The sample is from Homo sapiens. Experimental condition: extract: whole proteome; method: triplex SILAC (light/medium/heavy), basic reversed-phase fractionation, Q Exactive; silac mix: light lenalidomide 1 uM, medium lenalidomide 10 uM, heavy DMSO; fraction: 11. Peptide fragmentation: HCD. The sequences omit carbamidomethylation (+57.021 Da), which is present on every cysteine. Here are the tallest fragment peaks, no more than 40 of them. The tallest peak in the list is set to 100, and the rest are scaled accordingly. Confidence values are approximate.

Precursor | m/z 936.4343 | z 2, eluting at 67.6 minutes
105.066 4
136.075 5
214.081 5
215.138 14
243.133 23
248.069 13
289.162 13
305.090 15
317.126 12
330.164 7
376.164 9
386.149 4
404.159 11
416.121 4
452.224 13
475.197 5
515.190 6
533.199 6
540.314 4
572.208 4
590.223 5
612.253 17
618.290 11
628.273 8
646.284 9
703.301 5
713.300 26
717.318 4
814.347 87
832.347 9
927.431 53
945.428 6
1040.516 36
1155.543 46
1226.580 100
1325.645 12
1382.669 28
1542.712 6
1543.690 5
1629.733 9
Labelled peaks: 136.08: Imm-Y, 215.14: a2, 243.13: b2, 248.07: int(SC), 289.16: y3, 305.09: int(SCG), 317.13: int(CGV), 330.16: b3, 404.16: int(SCGV), 452.22: y4, 612.25: y5, 618.29: a6, 628.27: b6-18, 646.28: b6, 713.30: y6, 717.32: b7, 814.35: y7, 832.35: b8, 927.43: y8, 945.43: b9, 1040.52: y9, 1155.54: y10, 1226.58: y11, 1325.65: y12, 1382.67: y13, 1629.73: y15
Call: LESCGVADLITTCYGGR (very high, 99%)
PTMs: only the fixed ones
Formula: C77H126N22O28S2
Monoisotopic mass: 1870.8553 Da
Precursor mass error: -0.7 ppm
Bonds covered: 13 of 16
Stretches of unproven order: L1-E2, G15-R17